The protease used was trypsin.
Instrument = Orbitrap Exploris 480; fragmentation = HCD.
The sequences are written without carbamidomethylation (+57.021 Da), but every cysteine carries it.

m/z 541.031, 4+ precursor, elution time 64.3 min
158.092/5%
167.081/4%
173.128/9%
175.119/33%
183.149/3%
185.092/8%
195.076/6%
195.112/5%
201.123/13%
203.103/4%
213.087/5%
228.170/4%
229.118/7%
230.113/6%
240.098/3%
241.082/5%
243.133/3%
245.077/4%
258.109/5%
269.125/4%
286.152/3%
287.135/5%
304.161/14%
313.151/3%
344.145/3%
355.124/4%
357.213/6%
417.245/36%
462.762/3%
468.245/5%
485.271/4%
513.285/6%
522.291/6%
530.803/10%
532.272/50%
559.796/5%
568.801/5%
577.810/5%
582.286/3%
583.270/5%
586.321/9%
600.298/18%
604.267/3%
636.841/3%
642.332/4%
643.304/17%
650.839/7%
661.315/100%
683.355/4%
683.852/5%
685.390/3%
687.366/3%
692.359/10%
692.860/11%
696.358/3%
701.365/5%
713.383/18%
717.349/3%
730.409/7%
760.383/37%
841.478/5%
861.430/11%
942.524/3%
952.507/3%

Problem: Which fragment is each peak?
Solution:
y1-NH3 158.092
int TV-CO 173.128
y1 175.119
int TT-H2O 185.092
int TV 201.123
int TT 203.103
b2 228.170
int VE 229.118
int TQ 230.113
int EQ-H2O 240.098
int LE 243.133
int ED 245.077
int EQ 258.109
y2-H2O 286.152
y2-NH3 287.135
y2 304.161
int VED 344.145
b3 357.213
y3 417.245
b8-H2O++ 462.762
b4-NH3 468.245
b4 485.271
b9-H2O++ 513.285
b9++ 522.291
y4 532.272
b10-NH3++ 577.810
b15+++ 582.286
b5-NH3 583.270
b10++ 586.321
b5 600.298
b11-NH3++ 642.332
y5-H2O 643.304
b11++ 650.839
y5 661.315
a6 685.390
b12-H2O++ 692.359
b12-H2O++ M+1 692.860
b6-NH3 696.358
b12++ 701.365
b6 713.383
y6 760.383
b7 841.478
y7 861.430
b8 942.524

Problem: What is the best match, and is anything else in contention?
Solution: KVEQDLKTTQETVEDLER (very high, 99%)

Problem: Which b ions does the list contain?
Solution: b2, b3, b4, b5, b6, b7, b8, b9, b10, b11, b12 and b15.

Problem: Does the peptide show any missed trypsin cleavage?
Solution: 2, located after K1 and K7.